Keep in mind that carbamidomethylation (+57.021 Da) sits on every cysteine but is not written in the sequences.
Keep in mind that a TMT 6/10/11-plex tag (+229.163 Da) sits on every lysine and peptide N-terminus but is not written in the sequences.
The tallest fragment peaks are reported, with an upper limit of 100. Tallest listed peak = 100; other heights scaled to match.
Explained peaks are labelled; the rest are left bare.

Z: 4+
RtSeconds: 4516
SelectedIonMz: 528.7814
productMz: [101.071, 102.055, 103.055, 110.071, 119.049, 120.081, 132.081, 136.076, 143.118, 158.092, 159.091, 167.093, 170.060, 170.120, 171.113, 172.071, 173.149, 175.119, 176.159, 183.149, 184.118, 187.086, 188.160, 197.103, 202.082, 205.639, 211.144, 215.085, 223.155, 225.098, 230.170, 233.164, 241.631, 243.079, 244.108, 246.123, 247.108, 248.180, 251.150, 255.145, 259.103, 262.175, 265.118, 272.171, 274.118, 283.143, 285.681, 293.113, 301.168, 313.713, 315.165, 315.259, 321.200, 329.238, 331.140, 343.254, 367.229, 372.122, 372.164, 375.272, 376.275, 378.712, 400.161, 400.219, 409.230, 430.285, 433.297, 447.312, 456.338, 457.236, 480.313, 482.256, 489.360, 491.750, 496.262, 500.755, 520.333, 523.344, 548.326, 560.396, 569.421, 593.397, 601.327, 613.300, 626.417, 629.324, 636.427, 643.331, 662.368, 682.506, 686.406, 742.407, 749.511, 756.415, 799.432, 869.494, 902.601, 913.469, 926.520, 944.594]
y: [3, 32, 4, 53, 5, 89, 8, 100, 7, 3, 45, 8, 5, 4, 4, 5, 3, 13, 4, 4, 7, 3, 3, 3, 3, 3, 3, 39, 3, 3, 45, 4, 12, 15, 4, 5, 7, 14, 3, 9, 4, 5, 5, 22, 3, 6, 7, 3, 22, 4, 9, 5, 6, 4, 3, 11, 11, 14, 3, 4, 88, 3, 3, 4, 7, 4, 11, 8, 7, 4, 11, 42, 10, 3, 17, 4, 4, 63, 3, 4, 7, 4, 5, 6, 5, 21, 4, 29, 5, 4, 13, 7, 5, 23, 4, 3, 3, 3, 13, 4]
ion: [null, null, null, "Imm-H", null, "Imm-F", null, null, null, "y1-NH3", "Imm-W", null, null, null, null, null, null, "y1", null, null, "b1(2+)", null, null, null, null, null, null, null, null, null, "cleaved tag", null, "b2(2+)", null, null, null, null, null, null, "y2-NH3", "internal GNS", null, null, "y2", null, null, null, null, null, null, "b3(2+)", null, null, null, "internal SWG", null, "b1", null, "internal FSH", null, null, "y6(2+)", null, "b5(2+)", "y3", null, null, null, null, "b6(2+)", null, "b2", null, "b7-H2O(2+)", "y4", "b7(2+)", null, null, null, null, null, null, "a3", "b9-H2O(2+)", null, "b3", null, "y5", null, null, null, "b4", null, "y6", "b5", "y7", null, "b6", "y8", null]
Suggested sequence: HDFLGNSWGILFSHPR
Conf.: almost certain, 99%
Runners-up: none found
Monoisotopic mass: 2111.0904 Da
Precursor error: +2.9 ppm
Explained intensity: 44%
Observed mass: 2111.096 Da

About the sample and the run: organism=Oreochromis niloticus niloticus. Sample details: fraction: 10. Protease: trypsin. Instrument = Q Exactive; fragmentation = HCD.